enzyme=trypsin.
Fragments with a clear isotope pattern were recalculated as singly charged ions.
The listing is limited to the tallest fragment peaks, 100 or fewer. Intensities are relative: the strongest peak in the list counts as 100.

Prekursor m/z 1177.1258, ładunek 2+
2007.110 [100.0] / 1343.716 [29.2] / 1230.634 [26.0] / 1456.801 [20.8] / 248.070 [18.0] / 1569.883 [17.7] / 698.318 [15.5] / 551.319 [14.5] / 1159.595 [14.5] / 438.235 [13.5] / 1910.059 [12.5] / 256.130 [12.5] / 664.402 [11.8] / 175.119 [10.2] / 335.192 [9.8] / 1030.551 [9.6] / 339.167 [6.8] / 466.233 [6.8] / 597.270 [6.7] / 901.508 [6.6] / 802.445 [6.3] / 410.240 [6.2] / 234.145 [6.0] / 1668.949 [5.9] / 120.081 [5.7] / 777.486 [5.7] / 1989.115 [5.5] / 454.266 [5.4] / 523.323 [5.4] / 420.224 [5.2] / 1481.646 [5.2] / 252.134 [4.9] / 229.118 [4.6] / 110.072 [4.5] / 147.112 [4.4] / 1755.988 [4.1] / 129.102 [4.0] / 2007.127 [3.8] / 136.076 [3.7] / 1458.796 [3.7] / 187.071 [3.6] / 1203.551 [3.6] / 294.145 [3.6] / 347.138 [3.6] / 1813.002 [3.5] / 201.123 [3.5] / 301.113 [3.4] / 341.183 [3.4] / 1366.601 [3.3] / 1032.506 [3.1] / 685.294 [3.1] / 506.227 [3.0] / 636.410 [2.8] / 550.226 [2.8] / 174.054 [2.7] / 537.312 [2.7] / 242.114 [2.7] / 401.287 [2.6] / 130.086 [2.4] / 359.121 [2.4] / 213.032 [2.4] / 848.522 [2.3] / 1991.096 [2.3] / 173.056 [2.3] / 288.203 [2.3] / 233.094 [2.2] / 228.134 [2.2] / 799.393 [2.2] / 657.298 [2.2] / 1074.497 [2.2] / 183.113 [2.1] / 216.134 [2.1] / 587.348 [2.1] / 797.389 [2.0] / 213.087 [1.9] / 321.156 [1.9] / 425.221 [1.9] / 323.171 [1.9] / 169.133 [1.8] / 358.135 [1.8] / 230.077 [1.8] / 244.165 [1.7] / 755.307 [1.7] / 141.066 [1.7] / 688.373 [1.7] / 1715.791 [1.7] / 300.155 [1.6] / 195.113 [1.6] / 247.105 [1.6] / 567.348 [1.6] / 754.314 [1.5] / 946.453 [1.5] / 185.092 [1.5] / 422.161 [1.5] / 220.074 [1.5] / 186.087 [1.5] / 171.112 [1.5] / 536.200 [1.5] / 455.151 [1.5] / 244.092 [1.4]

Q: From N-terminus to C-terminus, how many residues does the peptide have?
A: 22 residues.

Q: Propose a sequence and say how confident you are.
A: SC(cam)VPPGSVIILAEEVNTGEILR (0.99)

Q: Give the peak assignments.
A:
| m/z | ion |
|---|---|
| 175.119 | y1+ |
| 187.071 | GE internal |
| 195.113 | PP internal |
| 201.123 | EV-CO internal |
| 220.074 | a2+ |
| 229.118 | EV internal |
| 242.114 | PGS internal |
| 248.070 | b2+ |
| 252.134 | PPG internal |
| 288.203 | y2+ |
| 300.155 | GEI internal |
| 339.167 | PPGS internal |
| 341.183 | PGSV internal |
| 347.138 | b3+ |
| 401.287 | y3+ |
| 438.235 | PPGSV internal |
| 454.266 | PGSVI internal |
| 551.319 | PPGSVI internal |
| 567.348 | PGSVII internal |
| 587.348 | y5+ |
| 657.298 | a7+ |
| 685.294 | b7+ |
| 802.445 | y7+ |
| 901.508 | y8+ |
| 1030.551 | y9+ |
| 1159.595 | y10+ |
| 1230.634 | y11+ |
| 1343.716 | y12+ |
| 1456.801 | y13+ |
| 1569.883 | y14+ |
| 1668.949 | y15+ |
| 1755.988 | y16+ |
| 1813.002 | y17+ |
| 1910.059 | y18+ |
| 1989.115 | y19-H2O+ |
| 2007.110 | y19+ |

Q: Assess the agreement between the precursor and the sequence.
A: Compared with the calculated m/z (1177.1252), the error amounts to +0.5 ppm.